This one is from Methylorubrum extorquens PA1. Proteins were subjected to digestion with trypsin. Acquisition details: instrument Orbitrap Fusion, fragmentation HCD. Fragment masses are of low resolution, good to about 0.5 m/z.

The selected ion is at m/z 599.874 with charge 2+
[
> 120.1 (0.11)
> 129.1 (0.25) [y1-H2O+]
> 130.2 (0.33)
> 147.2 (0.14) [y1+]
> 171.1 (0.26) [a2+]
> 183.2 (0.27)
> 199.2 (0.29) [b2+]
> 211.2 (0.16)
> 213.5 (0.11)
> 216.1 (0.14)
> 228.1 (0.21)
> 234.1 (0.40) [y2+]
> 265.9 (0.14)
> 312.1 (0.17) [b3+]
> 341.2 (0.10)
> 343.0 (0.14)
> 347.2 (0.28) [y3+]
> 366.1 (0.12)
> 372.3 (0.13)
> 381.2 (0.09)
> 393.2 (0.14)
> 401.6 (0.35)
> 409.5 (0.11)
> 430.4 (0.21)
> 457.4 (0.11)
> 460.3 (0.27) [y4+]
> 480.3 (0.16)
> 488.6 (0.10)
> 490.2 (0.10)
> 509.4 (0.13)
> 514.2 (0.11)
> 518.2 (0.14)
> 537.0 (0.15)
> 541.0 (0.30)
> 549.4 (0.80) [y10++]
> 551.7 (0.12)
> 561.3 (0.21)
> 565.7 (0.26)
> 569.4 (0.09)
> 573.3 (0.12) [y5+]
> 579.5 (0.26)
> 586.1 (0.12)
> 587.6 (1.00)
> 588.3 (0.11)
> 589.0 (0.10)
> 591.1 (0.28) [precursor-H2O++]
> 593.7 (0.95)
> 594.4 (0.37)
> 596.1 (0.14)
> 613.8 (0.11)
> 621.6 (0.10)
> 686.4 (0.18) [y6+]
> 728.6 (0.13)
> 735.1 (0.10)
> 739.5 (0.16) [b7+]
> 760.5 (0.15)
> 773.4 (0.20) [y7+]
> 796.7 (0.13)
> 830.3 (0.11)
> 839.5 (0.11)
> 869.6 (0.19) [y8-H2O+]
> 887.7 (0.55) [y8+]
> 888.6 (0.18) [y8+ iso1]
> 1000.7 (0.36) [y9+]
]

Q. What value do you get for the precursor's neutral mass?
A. 1197.733 Da, found by subtracting 1.00728 from the m/z and multiplying the difference by 2.

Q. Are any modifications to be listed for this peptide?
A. No, there is none to report.

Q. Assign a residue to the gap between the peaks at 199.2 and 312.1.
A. Delta = 112.9; match: leucine or isoleucine (L/I) (residue mass 113.1).

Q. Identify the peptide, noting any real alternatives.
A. TPLNSLLILSK
Posterior probability: 0.99

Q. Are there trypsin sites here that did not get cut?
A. Missed cleavages: none.

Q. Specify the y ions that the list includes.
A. y1, y2, y3, y4, y5, y6, y7, y8, y9 and y10.

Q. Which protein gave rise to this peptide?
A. histidine kinase (KEC54_09565, A0AAX3WLS2), residues 1261 to 1271 (other genes whose proteins hold it: 1).

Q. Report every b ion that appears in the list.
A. b2, b3 and b7.